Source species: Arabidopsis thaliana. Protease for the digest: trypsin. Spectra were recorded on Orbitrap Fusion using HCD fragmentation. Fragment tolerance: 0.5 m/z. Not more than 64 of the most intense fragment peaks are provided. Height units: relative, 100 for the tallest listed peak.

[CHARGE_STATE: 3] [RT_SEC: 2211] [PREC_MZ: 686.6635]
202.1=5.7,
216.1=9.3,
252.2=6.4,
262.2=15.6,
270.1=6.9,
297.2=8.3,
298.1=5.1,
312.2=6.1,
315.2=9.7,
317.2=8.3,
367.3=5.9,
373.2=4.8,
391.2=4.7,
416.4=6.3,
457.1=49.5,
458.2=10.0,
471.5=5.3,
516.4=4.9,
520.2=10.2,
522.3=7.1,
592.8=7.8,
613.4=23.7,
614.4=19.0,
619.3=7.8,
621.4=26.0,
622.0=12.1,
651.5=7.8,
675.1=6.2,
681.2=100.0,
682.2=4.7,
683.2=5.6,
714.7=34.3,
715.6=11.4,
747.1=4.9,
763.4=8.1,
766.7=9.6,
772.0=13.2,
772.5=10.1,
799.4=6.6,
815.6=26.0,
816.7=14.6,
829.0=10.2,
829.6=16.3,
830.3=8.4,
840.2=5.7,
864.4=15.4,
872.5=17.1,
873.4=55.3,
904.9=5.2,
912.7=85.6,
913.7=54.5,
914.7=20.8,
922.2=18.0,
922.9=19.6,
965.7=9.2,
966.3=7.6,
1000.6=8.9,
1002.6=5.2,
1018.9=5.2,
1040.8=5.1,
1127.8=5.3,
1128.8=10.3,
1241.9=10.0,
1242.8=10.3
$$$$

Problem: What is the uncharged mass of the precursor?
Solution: Computed: 2056.969 Da. Method: (m/z − 1.00728) × 3.

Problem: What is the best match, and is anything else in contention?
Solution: QSVSNDWGGSKPPVVEEDK
Confidence: confident
Runners-up: none found

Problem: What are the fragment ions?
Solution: y2 = 262.2, y3 = 391.2, y4 = 520.2, y5 = 619.3, y7 = 815.6, y8 = 912.7, y8 2+ = 457.1, y9 = 1040.8, y10 = 1127.8, y11 2+ = 592.8, y12 = 1241.9, y12 2+ = 621.4, y13 2+ = 714.7, y14 2+ = 772.0, y15 2+ = 829.0, y16 2+ = 872.5, y17 2+ = 922.2, y18 2+ = 965.7, b2 = 216.1, b3 = 315.2, b5 = 516.4, y3-H2O = 373.2, b3-H2O = 297.2, b7-H2O = 799.4, b10-H2O = 1000.6, b6-H2O or b12-H2O 2+ = 613.4, y7 isotope = 816.7, y8 isotope = 913.7

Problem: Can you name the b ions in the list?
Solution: b2, b3 and b5.

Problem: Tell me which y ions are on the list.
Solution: y2, y3, y4, y5, y7, y8, y9, y10, y11, y12, y13, y14, y15, y16, y17 and y18.